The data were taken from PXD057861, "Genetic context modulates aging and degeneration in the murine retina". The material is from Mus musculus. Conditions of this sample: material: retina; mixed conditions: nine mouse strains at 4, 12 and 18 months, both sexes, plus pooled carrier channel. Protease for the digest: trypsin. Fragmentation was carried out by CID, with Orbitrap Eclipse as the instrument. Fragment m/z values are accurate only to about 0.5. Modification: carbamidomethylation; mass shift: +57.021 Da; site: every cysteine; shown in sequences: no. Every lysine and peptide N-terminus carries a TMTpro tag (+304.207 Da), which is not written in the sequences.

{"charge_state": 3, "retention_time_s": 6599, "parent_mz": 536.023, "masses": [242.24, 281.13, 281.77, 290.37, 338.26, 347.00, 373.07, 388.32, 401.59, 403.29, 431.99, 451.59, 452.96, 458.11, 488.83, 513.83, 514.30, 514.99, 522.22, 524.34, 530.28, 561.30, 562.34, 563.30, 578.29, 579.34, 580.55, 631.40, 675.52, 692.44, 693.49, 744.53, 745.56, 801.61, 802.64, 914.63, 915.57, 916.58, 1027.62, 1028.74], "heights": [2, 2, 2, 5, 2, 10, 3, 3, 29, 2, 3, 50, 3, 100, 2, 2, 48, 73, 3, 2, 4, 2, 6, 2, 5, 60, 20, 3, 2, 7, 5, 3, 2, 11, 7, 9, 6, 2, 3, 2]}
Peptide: AIAALGLLQK (0.99)
PTMs: only the fixed ones
Elemental formula: C62[13C]14H134N14[15N]4O18
Bonds covered: 6 of 9
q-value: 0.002
Species: Mus musculus
Neutral mass: 1605.047 Da
Annotation: y2++ 290.37; y3++ 347.00; b6++ 401.59; y5++ 431.99; b7++ 458.11; b8++ 514.30; y2-NH3 562.34; y2-NH3 isotope 563.30; b9++ 578.29; y2 579.34; b4 631.40; y3 692.44; b5 744.53; b6 801.61; b6 isotope 802.64; b7 914.63; b7 isotope 915.57; b8 1027.62; b8 isotope 1028.74